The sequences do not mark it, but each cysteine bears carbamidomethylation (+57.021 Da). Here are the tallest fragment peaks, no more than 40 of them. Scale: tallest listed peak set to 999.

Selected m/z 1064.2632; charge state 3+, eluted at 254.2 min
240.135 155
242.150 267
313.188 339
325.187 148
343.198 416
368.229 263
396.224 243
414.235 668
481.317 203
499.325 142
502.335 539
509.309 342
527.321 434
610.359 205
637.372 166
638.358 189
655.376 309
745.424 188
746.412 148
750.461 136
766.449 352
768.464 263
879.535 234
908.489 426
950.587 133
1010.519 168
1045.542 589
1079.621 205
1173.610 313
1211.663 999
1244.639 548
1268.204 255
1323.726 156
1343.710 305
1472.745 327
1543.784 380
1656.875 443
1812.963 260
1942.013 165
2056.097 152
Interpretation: TLQALQIPAAKLEGVLAEVAQHYQDTLIR via the M+1 peak
Certainty: 90%
Lower-ranked matches: none
Molecular formula: C143H237N39O43; Monoisotopic mass: 3188.7557 Da; Share of listed intensity explained: 89%; From protein: Ras GTPase-activating-like protein IQGAP1 (IQGAP1, P46940); Position in protein: 557-585; Species: Homo sapiens; Order not fixed by the main ion series: T1-Q3, P8-L12, G14-V15, Q24-D25, T26-R29
Marked peaks:
y(4): 502.335
y(6): 745.424
y(7): 908.489
y(8): 1045.542
y(9): 1173.610
y(10): 1244.639
y(11): 1343.710
y(12): 1472.745
y(13): 1543.784
y(14): 1656.875
y(16): 1812.963
y(17): 1942.013
y(22) 2+: 1211.663
y(23) 2+: 1268.204
b(3): 343.198
b(4): 414.235
b(5): 527.321
b(6): 655.376
b(7): 768.464
y(24)-NH3 2+: 1323.726
b(3)-H2O: 325.187
b(4)-H2O: 396.224
b(5)-H2O: 509.309
b(6)-H2O: 637.372
b(6)-NH3: 638.358
b(7)-H2O: 750.461
a(5): 499.325
int PAA: 240.135
int LQ: 242.150
int LQA: 313.188
int PAAK: 368.229
int PAAKL: 481.317
int PAAKLE: 610.359

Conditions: Species of origin: Homo sapiens. Biopsies homogenized in sodium deoxycholate buffer, filter-aided trypsin digestion, ethyl acetate phase inversion cleanup; nanoLC on 50 cm C18 column, 225 min gradient, Q Exactive Plus positive mode DDA top12; technical triplicates. The peptides result from digestion with trypsin. Frag. method: HCD.